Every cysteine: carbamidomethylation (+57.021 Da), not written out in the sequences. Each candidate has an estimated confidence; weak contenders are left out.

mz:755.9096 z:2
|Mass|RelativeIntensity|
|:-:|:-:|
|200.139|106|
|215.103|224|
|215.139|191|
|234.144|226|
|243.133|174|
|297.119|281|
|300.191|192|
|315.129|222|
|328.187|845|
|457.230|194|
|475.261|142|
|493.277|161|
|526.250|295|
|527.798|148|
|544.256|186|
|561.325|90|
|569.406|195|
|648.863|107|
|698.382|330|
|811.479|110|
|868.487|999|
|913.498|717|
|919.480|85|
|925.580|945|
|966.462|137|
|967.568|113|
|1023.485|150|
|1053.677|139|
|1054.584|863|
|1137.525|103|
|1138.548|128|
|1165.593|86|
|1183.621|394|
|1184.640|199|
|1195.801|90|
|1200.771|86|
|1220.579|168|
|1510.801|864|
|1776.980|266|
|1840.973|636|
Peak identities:
215.10  b2
215.14  int. LE-CO
234.14  y2
243.13  int. LE
300.19  a3
328.19  b3
457.23  b4
526.25  b5-H2O
527.80  y10^2+
544.26  b5
561.33  y5
648.86  y12^2+
698.38  y6
868.49  y8
1054.58  y10
1183.62  y11
1510.80  p
Peptide candidates:
#1 (fo)-SVLESVGIHDVLSK (confidence 0.80)
#2 S(fo)VLESVGIHDVLSK (confidence 0.10)
Source protein: Small ribosomal subunit protein uS5 (rpsE, A0A1J7BX65)
Measured neutral mass: 1509.805 Da

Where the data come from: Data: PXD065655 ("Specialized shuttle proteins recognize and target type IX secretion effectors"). The sample was prepared from Flavobacterium johnsoniae. Sample details: strain: CJ1827 (streptomycin-resistant derivative of ATCC 17061); material: cell lysate; medium: Casitone Yeast Extract (CYE); extract: anti-GFP co-immunoprecipitation after DSSO cross-linking. Enzyme: trypsin. These spectra were measured on Q Exactive Plus. Note that fragments of known charge are reported as if singly charged.